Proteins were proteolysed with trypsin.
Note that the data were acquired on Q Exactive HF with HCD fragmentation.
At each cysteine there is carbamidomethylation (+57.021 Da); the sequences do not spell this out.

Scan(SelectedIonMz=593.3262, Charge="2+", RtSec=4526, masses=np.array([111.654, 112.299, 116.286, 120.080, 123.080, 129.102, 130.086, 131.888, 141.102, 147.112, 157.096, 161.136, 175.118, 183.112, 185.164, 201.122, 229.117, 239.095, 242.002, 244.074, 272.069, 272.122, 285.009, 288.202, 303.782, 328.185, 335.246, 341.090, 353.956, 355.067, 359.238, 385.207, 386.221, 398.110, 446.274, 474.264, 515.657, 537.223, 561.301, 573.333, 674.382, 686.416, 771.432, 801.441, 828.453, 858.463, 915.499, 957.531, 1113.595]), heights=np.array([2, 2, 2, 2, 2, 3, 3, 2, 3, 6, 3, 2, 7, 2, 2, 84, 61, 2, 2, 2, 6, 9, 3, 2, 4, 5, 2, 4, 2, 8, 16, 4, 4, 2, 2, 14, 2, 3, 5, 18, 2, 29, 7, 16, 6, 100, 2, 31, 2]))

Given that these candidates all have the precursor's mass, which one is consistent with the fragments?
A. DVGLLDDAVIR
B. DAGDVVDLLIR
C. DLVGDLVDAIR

(C)
b and y ions matched in the spectrum: 6 for A, 2 for B and 12 for C.

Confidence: 0.99
Matched peaks:
y8	858.46
a2	201.12
b2	229.12
y9	957.53
y6	686.42
y5	573.33
y3	359.24
y7	801.44
y4	474.26
VGD internal	272.12
y1	175.12
b3	328.19
b4	385.21
VG-CO internal	129.10
VG internal	157.10
y2	288.20